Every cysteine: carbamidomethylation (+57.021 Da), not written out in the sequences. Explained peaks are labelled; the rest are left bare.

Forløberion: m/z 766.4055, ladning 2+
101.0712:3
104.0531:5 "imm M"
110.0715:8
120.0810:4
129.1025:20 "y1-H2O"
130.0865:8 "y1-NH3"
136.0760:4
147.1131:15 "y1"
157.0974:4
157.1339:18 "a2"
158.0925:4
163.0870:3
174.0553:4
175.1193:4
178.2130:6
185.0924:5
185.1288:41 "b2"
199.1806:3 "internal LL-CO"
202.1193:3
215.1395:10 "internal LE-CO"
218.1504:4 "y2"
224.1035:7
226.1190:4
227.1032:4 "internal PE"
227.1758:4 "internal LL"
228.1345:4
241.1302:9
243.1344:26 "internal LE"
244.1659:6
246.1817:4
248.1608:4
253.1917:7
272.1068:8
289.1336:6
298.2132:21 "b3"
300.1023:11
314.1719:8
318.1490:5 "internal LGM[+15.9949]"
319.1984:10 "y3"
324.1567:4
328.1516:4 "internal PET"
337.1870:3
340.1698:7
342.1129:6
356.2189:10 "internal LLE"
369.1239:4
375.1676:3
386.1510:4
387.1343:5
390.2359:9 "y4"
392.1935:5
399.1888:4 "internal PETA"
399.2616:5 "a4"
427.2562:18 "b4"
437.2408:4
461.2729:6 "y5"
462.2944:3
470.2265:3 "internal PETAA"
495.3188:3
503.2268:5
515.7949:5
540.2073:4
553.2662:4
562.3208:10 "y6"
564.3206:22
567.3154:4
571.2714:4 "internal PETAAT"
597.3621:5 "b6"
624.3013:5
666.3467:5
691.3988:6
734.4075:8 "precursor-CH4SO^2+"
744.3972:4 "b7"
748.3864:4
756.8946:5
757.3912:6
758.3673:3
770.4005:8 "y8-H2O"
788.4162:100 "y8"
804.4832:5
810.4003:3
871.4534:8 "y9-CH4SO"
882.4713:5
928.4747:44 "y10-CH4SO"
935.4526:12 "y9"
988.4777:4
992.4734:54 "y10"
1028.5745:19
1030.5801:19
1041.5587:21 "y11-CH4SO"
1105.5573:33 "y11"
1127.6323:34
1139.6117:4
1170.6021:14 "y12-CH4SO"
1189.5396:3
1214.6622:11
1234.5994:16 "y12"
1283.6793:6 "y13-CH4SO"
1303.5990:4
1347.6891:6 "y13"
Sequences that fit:
  ALLELGM[+15.9949]PETAATAK: almost certain
Modified residues: oxidation on M7
Monoisotopic mass: 1530.7963 Da
Precursor error: +0.1 ppm
Cleavages seen: 12 of 14

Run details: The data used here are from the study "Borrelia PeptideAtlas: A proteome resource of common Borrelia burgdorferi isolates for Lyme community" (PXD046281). This one is from Borreliella burgdorferi. Sample conditions: run type: fraction series; strain: B31-5A4; extract: total proteome, high pH reversed-phase fractionation; fraction: fraction 2.